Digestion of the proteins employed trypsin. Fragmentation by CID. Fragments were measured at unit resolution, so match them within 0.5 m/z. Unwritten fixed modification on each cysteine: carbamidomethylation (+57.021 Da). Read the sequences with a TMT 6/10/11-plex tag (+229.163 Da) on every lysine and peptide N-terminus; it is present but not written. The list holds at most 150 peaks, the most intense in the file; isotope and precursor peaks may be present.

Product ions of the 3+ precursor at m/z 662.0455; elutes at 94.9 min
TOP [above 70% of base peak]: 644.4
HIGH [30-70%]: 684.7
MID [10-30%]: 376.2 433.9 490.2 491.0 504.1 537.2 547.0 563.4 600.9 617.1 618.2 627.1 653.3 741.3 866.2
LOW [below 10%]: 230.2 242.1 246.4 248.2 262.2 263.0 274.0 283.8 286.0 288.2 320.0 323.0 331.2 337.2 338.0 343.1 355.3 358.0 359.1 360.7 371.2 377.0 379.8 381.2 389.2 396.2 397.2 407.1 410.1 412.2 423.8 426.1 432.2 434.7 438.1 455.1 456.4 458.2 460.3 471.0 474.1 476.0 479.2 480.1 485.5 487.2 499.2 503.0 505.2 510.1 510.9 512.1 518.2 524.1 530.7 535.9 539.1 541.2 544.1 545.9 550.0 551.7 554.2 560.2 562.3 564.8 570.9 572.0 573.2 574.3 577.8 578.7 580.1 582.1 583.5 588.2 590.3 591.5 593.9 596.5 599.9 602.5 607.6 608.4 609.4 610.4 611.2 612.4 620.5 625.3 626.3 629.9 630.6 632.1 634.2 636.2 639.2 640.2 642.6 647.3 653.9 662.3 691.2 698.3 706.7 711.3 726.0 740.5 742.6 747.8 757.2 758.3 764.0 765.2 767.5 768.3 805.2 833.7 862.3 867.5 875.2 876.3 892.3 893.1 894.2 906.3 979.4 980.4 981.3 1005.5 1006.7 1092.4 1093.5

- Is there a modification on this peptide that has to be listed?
  None.

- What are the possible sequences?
  FVYQVLIQFLQNSR - 0.99

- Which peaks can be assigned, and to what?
  - y3, 376.2
- y4, 504.1
- y5, 617.1
- y7, 892.3
- y8, 1005.5
- b3, 639.2
- b6, 979.4
- b6^2+, 490.2
- b7^2+, 547.0
- b9^2+, 684.7
- b10^2+, 741.3
- y4 13C, 505.2
- b6 13C, 980.4

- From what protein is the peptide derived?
  Tyrosine-protein phosphatase non-receptor type 14 (PTPN14, Q15678), residues 1172 to 1185.